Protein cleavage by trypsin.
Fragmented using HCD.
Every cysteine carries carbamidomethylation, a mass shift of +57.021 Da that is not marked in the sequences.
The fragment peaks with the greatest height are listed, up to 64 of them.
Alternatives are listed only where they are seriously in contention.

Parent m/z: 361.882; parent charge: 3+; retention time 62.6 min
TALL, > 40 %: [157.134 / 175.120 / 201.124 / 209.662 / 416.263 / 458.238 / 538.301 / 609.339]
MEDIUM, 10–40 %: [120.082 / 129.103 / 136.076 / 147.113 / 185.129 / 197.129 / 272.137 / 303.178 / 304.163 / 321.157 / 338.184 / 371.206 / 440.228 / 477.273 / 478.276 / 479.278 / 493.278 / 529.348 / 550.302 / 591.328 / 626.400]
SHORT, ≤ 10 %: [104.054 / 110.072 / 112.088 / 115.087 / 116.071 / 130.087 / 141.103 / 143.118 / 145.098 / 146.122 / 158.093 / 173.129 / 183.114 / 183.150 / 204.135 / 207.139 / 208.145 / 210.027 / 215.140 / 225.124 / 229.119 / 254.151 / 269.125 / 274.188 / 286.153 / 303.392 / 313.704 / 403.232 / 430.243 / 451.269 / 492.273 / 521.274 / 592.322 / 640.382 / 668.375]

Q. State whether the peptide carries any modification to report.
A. Negative.

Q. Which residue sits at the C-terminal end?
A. R, that is, arginine.

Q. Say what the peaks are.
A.
175.120 → y1 +R
303.178 → y2 +Q
416.263 → y3 +I
529.348 → y4 +L
626.400 → y5 +P
313.704 → y5^2
272.137 → b2 +RD
371.206 → b3 +V
458.238 → b4 +S
668.375 → b6 +PL
158.093 → y1-NH3
286.153 → y2-NH3
440.228 → b4-H2O
430.243 → a4
640.382 → a6
112.088 → imm. R-NH3

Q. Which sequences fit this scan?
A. RDVSPLIQR
Assignment confidence: 0.99

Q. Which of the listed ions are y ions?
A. y1, y2, y3, y4 and y5.

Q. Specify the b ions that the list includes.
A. b2, b3, b4 and b6.